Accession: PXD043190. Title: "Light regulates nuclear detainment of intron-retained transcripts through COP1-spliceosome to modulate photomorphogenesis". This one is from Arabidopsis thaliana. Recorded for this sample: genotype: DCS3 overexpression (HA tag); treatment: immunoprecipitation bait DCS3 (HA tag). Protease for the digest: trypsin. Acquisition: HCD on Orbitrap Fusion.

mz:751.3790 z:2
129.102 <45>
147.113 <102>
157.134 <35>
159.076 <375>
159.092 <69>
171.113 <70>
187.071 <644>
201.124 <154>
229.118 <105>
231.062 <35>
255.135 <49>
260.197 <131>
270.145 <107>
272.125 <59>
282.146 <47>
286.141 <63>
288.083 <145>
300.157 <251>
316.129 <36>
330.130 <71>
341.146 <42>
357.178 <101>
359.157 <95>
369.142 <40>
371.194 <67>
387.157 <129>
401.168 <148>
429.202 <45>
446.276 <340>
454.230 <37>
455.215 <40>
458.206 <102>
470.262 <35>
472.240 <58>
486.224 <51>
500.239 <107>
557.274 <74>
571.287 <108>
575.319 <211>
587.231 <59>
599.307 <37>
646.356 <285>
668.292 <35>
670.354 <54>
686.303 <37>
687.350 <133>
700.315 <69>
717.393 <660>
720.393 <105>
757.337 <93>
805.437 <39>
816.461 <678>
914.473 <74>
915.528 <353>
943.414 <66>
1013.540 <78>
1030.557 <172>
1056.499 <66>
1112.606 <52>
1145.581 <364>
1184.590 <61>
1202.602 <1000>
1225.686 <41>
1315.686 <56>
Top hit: DALGN[+0.9840]DVVAAEWLK
Match confidence: high, 99%
Elemental formula: C67H104N16O23
Theoretical neutral mass: 1500.7460 Da
Precursor error: -1.7 ppm
Explained intensity: 76%
Measured neutral mass: 1500.743 Da
Residues the ladder does not order: D1-A2
Peak labels: {"129.10": "y(1)-H2O", "147.11": "y(1)", "159.08": "a(2)", "159.09": "imm W", "171.11": "int LG", "187.07": "b(2)", "231.06": "int N[+0.9840]D", "260.20": "y(2)", "272.13": "int AAE", "282.15": "b(3)-H2O", "286.14": "int LGN[+0.9840]", "288.08": "int GN[+0.9840]D", "300.16": "b(3)", "316.13": "int EW", "330.13": "int N[+0.9840]DV", "357.18": "b(4)", "371.19": "int VAAE", "401.17": "int LGN[+0.9840]D", "446.28": "y(3)", "458.21": "int AAEW", "575.32": "y(4)", "587.23": "b(6)", "646.36": "y(5)", "668.29": "b(7)-H2O", "686.30": "b(7)", "717.39": "y(6)", "816.46": "y(7)", "915.53": "y(8)", "1013.54": "y(9)-NH3", "1030.56": "y(9)", "1145.58": "y(10)", "1184.59": "y(11)-H2O", "1202.60": "y(11)", "1315.69": "y(12)"}